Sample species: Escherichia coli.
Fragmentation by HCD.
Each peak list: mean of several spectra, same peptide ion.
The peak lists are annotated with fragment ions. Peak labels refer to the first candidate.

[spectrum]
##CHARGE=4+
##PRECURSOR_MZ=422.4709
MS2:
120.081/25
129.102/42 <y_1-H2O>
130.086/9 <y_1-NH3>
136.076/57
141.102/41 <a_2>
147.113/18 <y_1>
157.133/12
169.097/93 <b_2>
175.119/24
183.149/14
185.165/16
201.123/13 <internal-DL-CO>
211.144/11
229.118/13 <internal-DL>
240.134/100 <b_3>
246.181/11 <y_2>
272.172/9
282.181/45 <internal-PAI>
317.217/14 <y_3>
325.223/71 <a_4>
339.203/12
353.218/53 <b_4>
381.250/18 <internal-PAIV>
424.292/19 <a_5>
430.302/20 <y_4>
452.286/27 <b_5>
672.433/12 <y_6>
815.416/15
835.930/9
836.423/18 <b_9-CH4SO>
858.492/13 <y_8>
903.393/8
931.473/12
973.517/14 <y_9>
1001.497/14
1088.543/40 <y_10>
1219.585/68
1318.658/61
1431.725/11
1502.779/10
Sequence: APAIVM[+15.9949]DDADLELAVK
Confidence: 80%
Other contenders: APAIVM[+15.9949]DDADIELAVK - 20%